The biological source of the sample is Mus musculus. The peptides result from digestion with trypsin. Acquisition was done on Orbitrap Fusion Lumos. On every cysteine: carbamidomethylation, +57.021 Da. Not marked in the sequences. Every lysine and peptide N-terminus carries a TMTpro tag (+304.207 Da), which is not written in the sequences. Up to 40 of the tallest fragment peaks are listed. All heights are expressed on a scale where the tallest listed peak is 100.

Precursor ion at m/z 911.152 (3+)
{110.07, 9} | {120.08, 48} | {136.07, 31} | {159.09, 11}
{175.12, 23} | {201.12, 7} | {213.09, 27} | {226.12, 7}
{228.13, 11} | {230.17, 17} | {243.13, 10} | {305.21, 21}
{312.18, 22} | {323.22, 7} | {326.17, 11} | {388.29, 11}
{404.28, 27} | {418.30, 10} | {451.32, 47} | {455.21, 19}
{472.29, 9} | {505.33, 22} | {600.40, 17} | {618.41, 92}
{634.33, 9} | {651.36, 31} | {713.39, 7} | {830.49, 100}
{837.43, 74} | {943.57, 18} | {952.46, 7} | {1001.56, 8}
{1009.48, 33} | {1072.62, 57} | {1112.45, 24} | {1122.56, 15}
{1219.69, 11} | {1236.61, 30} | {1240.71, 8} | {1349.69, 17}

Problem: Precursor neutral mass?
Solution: By the relation M = (m/z − 1.00728) × 3, M is 2730.434 Da.

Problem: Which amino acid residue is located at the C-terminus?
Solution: It is arginine (R).

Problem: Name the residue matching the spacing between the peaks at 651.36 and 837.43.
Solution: Spacing 186.07 -> tryptophan (W), residue mass 186.08.

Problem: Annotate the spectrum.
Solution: 110.07 immonium H; 120.08 immonium F; 136.07 immonium Y; 159.09 immonium W; 175.12 y1; 213.09 int PD; 228.13 int IN; 243.13 int LE; 305.21 whole tag; 312.18 y2; 326.17 int LPD; 404.28 b1; 455.21 int PDLE; 505.33 b2; 600.40 b3-H2O; 618.41 b3; 634.33 y5-NH3; 651.36 y5; 830.49 b5; 837.43 y6; 943.57 b6; 952.46 y7; 1009.48 y8; 1072.62 b7; 1122.56 y9; 1219.69 b8; 1236.61 y10; 1349.69 y11

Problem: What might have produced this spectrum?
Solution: VTLPDLEFYINLGDWPLEHR
Confidence: 99%

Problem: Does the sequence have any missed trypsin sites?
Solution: No, none.

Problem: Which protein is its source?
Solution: Protein O-glucosyltransferase 3 (Poglut3, G5E897), residues 225 to 244.